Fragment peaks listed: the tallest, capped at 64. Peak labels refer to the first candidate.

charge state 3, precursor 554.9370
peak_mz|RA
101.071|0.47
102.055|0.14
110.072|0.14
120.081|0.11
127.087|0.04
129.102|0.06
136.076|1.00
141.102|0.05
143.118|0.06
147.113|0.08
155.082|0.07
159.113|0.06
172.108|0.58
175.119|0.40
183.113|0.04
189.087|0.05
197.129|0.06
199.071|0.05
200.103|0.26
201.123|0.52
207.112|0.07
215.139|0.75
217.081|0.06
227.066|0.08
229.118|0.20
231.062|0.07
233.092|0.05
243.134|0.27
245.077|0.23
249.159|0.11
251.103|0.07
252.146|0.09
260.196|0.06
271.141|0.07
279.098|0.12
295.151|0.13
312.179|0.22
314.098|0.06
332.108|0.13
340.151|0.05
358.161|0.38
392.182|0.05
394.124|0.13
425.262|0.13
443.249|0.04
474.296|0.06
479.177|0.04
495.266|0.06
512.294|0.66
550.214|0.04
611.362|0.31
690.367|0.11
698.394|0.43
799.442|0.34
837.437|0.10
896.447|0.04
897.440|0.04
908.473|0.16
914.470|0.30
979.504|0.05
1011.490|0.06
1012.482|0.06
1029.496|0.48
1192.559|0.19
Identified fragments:
* 175.119 = y1
* 312.179 = y2
* 425.262 = y3
* 512.294 = y4
* 611.362 = y5
* 698.394 = y6
* 799.442 = y7
* 914.470 = y8
* 1029.496 = y9
* 1192.559 = y10
* 243.134 = b2
* 358.161 = b3
* 295.151 = y2-NH3
* 495.266 = y4-NH3
* 897.440 = y8-NH3
* 1011.490 = y9-H2O
* 340.151 = b3-H2O
* 215.139 = a2
* 183.113 = int. SI-H2O
* 189.087 = int. TS
* 199.071 = int. DT-H2O
* 201.123 = int. SI
* 217.081 = int. DT
* 227.066 = int. ED-H2O
* 229.118 = int. DL
* 231.062 = int. DD
* 245.077 = int. ED
* 251.103 = int. YD-CO
* 279.098 = int. YD
* 314.098 = int. DDT-H2O
* 332.108 = int. DDT
* 392.182 = int. DLY
* 394.124 = int. YDD
* 102.055 = immonium E
* 110.072 = immonium H
* 136.076 = immonium Y
ID: LEDLYDDTSVSIHR 0.99
Modified residues: none
Share of listed intensity explained: 73%
Cleavages seen: 12 of 13
From protein: Glutamate synthase large subunit (A1356_08100, A0A291IKY5)
Location: 1561-1574
Measured neutral mass: 1661.789 Da

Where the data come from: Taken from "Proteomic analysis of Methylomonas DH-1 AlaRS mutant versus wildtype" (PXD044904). Source species: Methylomonas sp. Proteins were proteolysed with trypsin. Instrument: Q Exactive Plus; fragmentation: HCD.